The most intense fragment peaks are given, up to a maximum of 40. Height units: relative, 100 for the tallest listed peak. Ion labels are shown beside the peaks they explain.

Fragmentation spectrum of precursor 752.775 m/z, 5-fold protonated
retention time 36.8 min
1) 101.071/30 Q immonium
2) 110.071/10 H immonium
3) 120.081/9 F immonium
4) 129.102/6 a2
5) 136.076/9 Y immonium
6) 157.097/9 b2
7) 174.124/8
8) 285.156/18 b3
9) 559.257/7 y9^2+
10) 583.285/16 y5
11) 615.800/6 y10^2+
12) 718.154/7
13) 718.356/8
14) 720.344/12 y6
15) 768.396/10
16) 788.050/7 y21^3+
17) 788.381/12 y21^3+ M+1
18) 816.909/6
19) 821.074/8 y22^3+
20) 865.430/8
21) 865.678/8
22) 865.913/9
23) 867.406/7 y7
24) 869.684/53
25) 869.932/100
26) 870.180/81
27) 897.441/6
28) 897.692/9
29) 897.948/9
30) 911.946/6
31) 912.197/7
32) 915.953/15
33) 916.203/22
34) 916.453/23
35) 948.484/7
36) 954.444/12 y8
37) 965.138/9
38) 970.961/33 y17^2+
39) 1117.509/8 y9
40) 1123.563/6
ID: VGQPDLEKGDLFVNLGHPLGENAELYSFHGYSTR (90%)
Theoretical neutral mass: 3758.8329 Da | Bonds covered: 11 of 33 | Source protein: Outer membrane insertion C-terminal signal (Celly_1643, F0RAC3) | Taxon: Cellulophaga lytica | Measured neutral mass: 3758.839 Da | Order taken from the database: V1-G2, P4-F12, N14-H17, P18-E24, G30-R34

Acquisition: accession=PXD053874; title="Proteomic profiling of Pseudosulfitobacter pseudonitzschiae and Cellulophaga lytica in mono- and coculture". The study's record names Cellulophaga lytica and Pseudosulfitobacter pseudonitzschiae. Sample details: material: cells from agar colonies; medium: RMAR agar (1.2% agar). Proteolytic enzyme: trypsin. These are HCD spectra acquired on Orbitrap Exploris 480.